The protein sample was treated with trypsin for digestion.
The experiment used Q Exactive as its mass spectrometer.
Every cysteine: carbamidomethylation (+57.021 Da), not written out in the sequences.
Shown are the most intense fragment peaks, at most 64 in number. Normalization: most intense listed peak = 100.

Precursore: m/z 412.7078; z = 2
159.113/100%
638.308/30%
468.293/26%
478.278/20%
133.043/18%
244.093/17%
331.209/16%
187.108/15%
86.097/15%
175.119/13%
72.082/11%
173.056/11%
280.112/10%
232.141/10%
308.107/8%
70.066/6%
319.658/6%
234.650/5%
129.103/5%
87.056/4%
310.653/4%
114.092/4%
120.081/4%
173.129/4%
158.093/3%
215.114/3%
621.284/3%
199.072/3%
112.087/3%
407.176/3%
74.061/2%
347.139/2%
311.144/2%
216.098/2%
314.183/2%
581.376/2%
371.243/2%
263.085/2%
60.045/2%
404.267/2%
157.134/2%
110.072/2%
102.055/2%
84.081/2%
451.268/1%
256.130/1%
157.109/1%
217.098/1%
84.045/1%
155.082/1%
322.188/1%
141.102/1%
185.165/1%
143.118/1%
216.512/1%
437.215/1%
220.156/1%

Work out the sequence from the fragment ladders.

The precursor's neutral mass is 823.401 Da, given m/z 412.7078 and charge 2+.

Reading from the C-terminal end, the y series starts at water plus a proton (19.018):
y1 175.119: +156.101 = R
y2 232.141: +57.022 = G
y3 331.209: +99.068 = V
y4 478.278: +147.069 = F
y5 638.308: +160.030 = C(+57.02)
Gap between the last y ion and the whole peptide (MH+): 186.10 = perhaps S + V (order unknown)

b series read N-terminus first; origin at a proton (1.007):
b2 187.108: +186.101 = perhaps S + V (order unknown)
b3 347.139: +160.031 = C(+57.02)

That gives <186.101>CFVGR; these steps do not settle the rest.

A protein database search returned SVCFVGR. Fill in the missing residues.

SV weighs 186.100, for the gap of 186.101.
Its calculated mass is 823.401 Da, and the precursor gives 823.401.

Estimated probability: 99%
Ions assigned:
ion	m/z
a1	60.045
imm V	72.082
imm R-NH3	112.087
imm F	120.081
imm C(cam)	133.043
y1-H2O	157.109
y1-NH3	158.093
a2	159.113
y1	175.119
b2	187.108
y2-NH3	215.114
y2	232.141
internal CF-CO	280.112
internal CF	308.107
y5-NH3++	311.144
y3-NH3	314.183
y5++	319.658
y3	331.209
b3	347.139
internal VCF	407.176
y4	478.278
y5-NH3	621.284
y5	638.308